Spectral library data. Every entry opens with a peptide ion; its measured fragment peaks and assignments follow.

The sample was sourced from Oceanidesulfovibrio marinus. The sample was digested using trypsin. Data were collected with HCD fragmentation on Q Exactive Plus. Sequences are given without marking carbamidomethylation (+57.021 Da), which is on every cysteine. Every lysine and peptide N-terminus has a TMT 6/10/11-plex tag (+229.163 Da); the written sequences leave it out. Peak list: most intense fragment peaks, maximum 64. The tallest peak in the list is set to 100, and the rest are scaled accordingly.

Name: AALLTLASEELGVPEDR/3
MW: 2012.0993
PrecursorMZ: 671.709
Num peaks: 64
102.06 14 immonium E
120.08 21
136.08 26
169.13 8 int VP-CO
175.12 44 y1
189.09 6 int SE-CO
197.13 21 int VP
199.07 8 int SE-H2O
215.14 6 int LT
217.08 18 int SE
227.10 6 int PE
230.17 18 intact tag
241.08 5 int EE-H2O
248.18 6
254.15 11 int GVP
259.09 16 int EE
263.14 6
270.11 6
290.15 23 y2
301.21 14 b1
326.17 14 int VPE
341.23 29
346.12 17 int SEE
350.23 12
361.02 11
372.24 5 b2
376.28 35
397.77 54
406.77 26
414.29 15
417.16 5 int ASEE
442.29 27
447.31 21
476.80 20
485.33 17 b3
485.81 8
499.21 14 y4-NH3
516.24 100 y4
523.34 17
541.33 13
542.35 38
560.40 6
598.41 27 b4
615.31 18 y5
636.43 5
643.40 48
674.44 12
681.45 33 b5-H2O
699.46 61 b5
716.32 6
723.46 11
785.41 28 y7
794.53 10 b6-H2O
812.54 20 b6
830.36 5
883.58 32 b7
914.46 17 y8
952.60 8 b8-H2O
970.61 6 b8
1043.50 5 y9
1044.46 10
1130.53 10 y10
1201.57 5 y11
1228.70 7 b10
Confidence in the match: very high

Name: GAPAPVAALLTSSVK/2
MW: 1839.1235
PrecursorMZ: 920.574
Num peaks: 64
102.28 18
102.29 9
102.34 16
102.34 9
102.39 7
120.08 5
175.12 8
198.08 5
230.13 5
230.17 60 intact tag
230.26 5
248.18 15
287.19 19 b1
325.19 5
330.23 29 a2
343.25 6
344.21 8
358.23 100 b2
376.28 62 y1
397.24 6
432.76 8
434.22 5
450.25 6
455.28 7 b3
457.25 28
475.34 13 y2
489.30 6
498.32 11 a4
522.28 5
526.32 47 b4
562.38 13 y3
565.28 30
635.36 7
649.41 17 y4
678.36 10
691.29 5
694.45 5 a6
706.40 9
722.44 13 b6
750.46 21 y5
769.37 9
770.37 12
778.43 6
793.48 11 b7
806.42 32
822.33 9
835.44 19
863.54 15 y6
864.52 13 b8
875.44 8
888.51 22
892.47 22
900.14 6
911.57 11 p-H2O(2+)
966.50 6
976.62 10 y7
977.60 12 b9
1047.66 9 y8
1090.68 8 b10
1118.70 12 y9
1314.82 23 y11
1482.91 28 y13
1682.01 8
1683.01 16
Confidence in the match: very high